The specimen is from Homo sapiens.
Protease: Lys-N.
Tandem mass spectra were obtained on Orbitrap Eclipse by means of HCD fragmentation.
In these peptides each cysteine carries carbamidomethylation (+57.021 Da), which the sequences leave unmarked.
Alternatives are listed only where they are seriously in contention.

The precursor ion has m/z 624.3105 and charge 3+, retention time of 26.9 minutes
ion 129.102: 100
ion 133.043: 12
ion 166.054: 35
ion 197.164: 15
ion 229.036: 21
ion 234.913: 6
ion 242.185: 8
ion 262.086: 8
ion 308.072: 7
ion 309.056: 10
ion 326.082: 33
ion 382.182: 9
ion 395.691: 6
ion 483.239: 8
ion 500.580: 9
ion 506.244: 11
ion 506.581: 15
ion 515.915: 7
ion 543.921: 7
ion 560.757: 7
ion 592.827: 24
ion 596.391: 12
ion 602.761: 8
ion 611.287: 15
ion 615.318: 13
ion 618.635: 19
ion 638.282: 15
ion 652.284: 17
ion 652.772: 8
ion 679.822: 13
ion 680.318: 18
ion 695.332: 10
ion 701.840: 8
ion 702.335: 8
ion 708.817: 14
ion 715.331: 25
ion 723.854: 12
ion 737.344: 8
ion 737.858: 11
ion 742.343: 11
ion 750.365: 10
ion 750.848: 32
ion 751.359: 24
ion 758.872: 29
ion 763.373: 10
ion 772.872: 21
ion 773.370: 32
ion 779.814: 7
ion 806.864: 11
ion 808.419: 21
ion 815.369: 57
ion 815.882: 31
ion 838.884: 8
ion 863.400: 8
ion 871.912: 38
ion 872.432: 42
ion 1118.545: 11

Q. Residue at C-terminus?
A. That is arginine (R).

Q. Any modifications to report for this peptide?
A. No, there is none to report.

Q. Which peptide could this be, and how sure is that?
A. KLEAAHTLEDCASRNR
Estimated confidence: 0.99

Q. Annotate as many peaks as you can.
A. 133.04 immonium C(cam) | 242.19 b2 | 382.18 y6++ | 560.76 y9++ | 602.76 y10-NH3++ | 611.29 y10++ | 618.64 p-NH3+++ | 715.33 y12++ | 742.34 y13-NH3++ | 750.85 y13++ | 806.86 y14-NH3++ | 815.37 y14++ | 863.40 y15-NH3++ | 871.91 y15++

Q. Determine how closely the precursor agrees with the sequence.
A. Calculated m/z 624.3111 implies an error of -1.0 ppm.

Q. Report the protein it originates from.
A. Kinesin light chain 2 (KLC2, Q9H0B6), residues 464 to 479.

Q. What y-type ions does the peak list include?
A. y6, y9, y10, y12, y13, y14 and y15.

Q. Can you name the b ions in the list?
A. b2.